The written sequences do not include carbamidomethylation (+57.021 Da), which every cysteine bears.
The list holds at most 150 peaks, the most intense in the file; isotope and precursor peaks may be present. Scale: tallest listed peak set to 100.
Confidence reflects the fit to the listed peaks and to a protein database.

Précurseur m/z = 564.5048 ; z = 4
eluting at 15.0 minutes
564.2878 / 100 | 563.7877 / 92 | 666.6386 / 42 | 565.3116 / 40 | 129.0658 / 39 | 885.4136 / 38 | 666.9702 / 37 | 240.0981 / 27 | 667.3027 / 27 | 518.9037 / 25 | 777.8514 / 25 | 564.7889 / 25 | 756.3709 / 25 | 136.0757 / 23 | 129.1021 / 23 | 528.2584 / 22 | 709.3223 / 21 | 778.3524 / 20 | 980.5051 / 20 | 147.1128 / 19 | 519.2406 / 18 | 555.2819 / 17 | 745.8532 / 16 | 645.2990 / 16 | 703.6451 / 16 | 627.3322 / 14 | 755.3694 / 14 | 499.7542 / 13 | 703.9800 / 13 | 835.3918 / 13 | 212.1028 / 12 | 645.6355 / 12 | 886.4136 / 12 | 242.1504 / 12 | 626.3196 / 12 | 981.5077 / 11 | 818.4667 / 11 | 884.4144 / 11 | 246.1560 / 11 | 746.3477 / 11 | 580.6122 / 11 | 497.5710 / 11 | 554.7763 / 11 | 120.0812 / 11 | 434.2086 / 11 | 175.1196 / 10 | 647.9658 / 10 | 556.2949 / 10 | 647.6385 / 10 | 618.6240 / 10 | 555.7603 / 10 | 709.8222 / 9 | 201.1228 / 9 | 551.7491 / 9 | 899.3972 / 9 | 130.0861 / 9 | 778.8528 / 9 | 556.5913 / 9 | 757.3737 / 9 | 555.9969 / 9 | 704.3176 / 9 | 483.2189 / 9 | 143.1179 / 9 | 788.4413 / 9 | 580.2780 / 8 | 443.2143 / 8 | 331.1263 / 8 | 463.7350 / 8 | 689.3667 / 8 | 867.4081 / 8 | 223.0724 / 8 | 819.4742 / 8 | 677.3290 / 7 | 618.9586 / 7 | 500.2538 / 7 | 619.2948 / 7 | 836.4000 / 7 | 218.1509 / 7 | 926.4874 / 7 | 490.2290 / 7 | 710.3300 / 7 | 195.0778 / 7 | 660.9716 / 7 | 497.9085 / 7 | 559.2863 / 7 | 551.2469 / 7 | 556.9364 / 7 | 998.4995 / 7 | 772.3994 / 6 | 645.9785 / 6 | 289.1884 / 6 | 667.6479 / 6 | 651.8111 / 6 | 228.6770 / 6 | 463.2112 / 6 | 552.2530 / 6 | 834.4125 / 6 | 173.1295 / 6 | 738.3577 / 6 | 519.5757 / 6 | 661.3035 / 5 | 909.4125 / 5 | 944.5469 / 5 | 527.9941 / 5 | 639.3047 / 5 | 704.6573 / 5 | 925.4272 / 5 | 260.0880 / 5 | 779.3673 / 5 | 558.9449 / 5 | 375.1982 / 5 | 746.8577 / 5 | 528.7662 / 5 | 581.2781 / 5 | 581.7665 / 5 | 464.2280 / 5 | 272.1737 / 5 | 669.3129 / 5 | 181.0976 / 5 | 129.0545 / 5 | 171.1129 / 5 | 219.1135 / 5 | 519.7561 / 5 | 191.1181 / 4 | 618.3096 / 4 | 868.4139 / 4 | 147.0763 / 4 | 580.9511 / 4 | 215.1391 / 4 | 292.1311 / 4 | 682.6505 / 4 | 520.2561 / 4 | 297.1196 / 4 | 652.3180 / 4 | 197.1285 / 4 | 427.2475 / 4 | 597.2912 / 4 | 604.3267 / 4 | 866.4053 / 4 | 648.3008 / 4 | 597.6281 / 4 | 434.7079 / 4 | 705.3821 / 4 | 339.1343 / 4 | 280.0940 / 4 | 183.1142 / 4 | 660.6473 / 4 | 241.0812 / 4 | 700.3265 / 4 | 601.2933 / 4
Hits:
1. EQGSDAIHDTVHEM[+15.9949]AKDEAR: secure
Mods: oxidation on M14 | Chemical formula: C90H143N29O37S | Monoisotopic mass: 2253.9920 Da | Mass error: -0.9 ppm | Matched intensity: 28% | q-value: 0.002 | Order not shown by the fragments: E1-Q2, E13-M14
Annotation: {"175.1196": "y1", "240.0981": "b2-H2O", "241.0812": "b2-NH3", "246.1560": "y2", "260.0880": "int(GSD)", "297.1196": "b3-H2O", "331.1263": "int(GSDA)", "375.1982": "y3", "483.2189": "y8++", "490.2290": "y4", "518.9037": "y13+++", "519.2406": "y13+++ iso1", "519.5757": "y13+++ iso2", "551.7491": "y9++", "552.2530": "y9++ iso1", "556.5913": "y14+++", "580.2780": "y15+++", "580.6122": "y15+++ iso1", "580.9511": "y15+++ iso2", "601.2933": "y10++", "618.3096": "y5", "618.6240": "y16+++", "618.9586": "y16+++ iso1", "619.2948": "y16+++ iso2", "647.6385": "y17+++", "651.8111": "y11++", "652.3180": "y11++ iso1", "666.6386": "y18+++", "666.9702": "y18+++ iso1", "667.3027": "y18+++ iso2", "689.3667": "y6", "700.3265": "y12-H2O++", "709.3223": "y12++", "709.8222": "y12++ iso1", "710.3300": "y12++ iso2", "745.8532": "y13-CH4SO++", "772.3994": "y7-CH4SO", "777.8514": "y13++", "778.3524": "y13++ iso1", "778.8528": "y13++ iso2"}

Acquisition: Digested with trypsin. Acquisition details: instrument Q Exactive HF, fragmentation HCD.